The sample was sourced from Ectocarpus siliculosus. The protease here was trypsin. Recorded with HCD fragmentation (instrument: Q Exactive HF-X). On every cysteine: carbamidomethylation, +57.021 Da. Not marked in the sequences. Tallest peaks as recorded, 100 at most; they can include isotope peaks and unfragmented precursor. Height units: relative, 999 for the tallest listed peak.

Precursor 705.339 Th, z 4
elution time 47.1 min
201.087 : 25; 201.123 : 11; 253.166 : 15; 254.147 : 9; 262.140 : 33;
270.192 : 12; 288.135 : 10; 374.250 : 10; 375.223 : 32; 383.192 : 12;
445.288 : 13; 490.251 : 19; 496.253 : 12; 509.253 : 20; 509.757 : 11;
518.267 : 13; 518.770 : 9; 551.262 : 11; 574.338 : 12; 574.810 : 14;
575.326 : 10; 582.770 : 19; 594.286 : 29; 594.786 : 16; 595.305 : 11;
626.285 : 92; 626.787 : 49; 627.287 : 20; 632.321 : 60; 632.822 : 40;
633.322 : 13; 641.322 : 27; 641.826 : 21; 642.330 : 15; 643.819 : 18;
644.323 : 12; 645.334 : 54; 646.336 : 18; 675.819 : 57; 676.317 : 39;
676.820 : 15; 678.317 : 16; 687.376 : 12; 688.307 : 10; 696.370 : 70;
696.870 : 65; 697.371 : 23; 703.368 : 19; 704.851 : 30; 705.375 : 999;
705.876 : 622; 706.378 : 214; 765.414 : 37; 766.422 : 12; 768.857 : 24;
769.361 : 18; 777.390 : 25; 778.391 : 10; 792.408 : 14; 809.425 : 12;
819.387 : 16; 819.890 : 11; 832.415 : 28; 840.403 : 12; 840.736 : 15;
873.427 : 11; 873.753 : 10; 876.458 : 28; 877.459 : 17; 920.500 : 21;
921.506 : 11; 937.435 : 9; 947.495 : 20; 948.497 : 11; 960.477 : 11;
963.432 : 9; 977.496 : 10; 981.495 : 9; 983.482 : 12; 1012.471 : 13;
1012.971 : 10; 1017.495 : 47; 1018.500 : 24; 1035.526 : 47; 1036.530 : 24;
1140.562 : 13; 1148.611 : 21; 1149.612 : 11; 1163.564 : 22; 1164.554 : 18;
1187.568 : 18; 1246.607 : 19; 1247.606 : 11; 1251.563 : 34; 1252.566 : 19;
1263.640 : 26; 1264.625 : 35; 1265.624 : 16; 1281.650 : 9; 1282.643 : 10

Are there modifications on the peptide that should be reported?
Yes. To report: oxidation on M17.

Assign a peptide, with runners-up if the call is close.
EAVTGTHVVATDTWVSM[Oxidation]GQEEEAAKR, probability 0.99

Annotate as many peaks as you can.
374.25: y3 +AKR, 445.29: y4 +A, 574.34: y5 +E, 703.37: y6 +E, 832.42: y7 +E, 960.48: y8 +Q, 1017.50: y9 +G, 509.25: y9(2+), 582.77: y10(2+) +M[Oxidation], 1251.56: y11 +S, 626.29: y11(2+), 675.82: y12(2+) +V, 768.86: y13(2+) +W, 819.39: y14(2+) +T, 1012.47: y18(2+), 840.40: y23(3+), 873.43: y24(3+) +V, 201.09: b2 +EA, 1282.64: b13, 1187.57: y11-CH4SO, 594.29: y11-CH4SO(2+), 643.82: y12-CH4SO(2+), 383.19: b4-H2O, 678.32: b7-H2O, 777.39: b8-H2O, 876.46: b9-H2O, 947.50: b10-H2O, 1163.56: b12-H2O, 1264.63: b13-H2O, 201.12: VT internal, 288.14: TW internal, 509.76: y9(2+)+i, 594.79: y11-CH4SO(2+)+i, 626.79: y11(2+)+i, 627.29: y11(2+)+2i, 644.32: y12-CH4SO(2+)+i, 676.32: y12(2+)+i, 676.82: y12(2+)+2i, 769.36: y13(2+)+i, 778.39: b8-H2O+i, 819.89: y14(2+)+i, 840.74: y23(3+)+i, 877.46: b9-H2O+i, 948.50: b10-H2O+i, 1012.97: y18(2+)+i, 1018.50: y9+i, 1252.57: y11+i, 1265.62: b13-H2O+i
Likely co-fragmented peptide: IRYPDFKDLDK, 2+, precursor 705.37. Ions: 262.14: y2, 270.19: b2, 375.22: y3, 490.25: y4, 645.33: b5, 765.41: y6, 792.41: b6, 920.50: b7, 977.50: y8, 1035.53: b8, 1140.56: y9, 1148.61: b9, 1263.64: b10